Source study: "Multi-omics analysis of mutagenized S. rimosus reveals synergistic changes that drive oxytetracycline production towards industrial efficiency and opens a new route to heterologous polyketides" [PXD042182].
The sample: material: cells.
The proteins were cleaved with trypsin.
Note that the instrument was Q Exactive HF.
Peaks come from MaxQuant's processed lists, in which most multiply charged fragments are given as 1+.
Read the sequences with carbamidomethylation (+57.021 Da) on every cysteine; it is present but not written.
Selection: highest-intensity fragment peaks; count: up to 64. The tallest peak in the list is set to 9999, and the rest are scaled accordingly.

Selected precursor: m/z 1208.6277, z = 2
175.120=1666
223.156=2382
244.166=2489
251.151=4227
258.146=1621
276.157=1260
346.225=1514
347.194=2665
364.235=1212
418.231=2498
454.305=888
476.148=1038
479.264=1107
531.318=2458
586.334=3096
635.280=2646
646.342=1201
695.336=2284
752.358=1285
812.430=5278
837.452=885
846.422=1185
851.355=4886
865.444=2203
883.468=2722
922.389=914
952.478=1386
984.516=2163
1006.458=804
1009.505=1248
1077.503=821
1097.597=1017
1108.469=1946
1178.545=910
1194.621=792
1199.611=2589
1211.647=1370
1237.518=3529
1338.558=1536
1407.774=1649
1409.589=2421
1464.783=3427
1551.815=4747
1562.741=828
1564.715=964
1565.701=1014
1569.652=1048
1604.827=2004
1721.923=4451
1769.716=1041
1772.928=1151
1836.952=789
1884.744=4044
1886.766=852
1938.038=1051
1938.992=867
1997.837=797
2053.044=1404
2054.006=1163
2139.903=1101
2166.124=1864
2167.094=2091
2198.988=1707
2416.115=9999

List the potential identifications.
HLIDTDGLSGPVNLTAPEPVTNR
Reliability: 0.99
Not ruled out: -

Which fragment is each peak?
175.120 is y1, 586.334 is y5, 812.430 is y7, 883.468 is y8, 984.516 is y9, 1097.597 is y10, 1211.647 is y11, 1407.774 is y13, 1464.783 is y14, 1551.815 is y15, 1721.923 is y17, 1836.952 is y18, 2053.044 is y20, 2166.124 is y21, 251.151 is b2, 364.235 is b3, 479.264 is b4, 695.336 is b6, 752.358 is b7, 865.444 is b8, 952.478 is b9, 1009.505 is b10, 1604.827 is b16, 1194.621 is y11-NH3, 346.225 is b3-H2O, 223.156 is a2, 837.452 is a8, 1199.611 is parent-H2O^2, 258.146 is int GLS

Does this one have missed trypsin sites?
The peptide contains none.

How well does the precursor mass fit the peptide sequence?
+0.6 ppm, based on a calculated m/z of 1208.6270.